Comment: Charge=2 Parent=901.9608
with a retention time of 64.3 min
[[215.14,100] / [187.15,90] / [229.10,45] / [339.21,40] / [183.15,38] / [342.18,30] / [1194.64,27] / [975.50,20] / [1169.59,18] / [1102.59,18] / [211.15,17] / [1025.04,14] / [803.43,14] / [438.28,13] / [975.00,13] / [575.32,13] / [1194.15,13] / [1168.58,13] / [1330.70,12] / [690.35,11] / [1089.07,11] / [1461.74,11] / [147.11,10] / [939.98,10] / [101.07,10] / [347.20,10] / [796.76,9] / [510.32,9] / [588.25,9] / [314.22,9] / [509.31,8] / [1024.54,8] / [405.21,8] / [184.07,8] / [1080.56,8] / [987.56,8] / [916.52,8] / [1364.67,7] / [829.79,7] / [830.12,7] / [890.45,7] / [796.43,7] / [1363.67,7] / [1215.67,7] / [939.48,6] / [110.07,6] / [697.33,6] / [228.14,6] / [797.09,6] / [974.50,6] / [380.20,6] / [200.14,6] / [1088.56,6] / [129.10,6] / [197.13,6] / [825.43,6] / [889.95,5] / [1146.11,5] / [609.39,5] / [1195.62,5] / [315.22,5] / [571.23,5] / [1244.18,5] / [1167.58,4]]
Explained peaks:
  147.11 y1 +K
  405.21 y4 +NSG
  575.32 y6 +GL
  690.35 y7 +D
  803.43 y8 +I
  916.52 y9 +I
  987.56 y10 +A
  1102.59 y11 +D
  1215.67 y12 +I
  1330.70 y13 +D
  1461.74 y14 +M
  229.10 b2 +(cam)-GN
  342.18 b3 +L
  588.25 b5 +MD
  129.10 y1-H2O
  571.23 b5-NH3
Peptide: (cam)-GNLMDIDAIIDGLNSGK
Certainty: 0.60
Other candidates: other - 0.40
Precursor neutral mass: 1801.907 Da

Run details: Sample details: material: bacterial cells; medium: meat simulation medium; time: exponential growth phase. Peptides were generated by digestion with trypsin. The peptide ions were fragmented by HCD; the mass spectrometer was Q Exactive HF-X.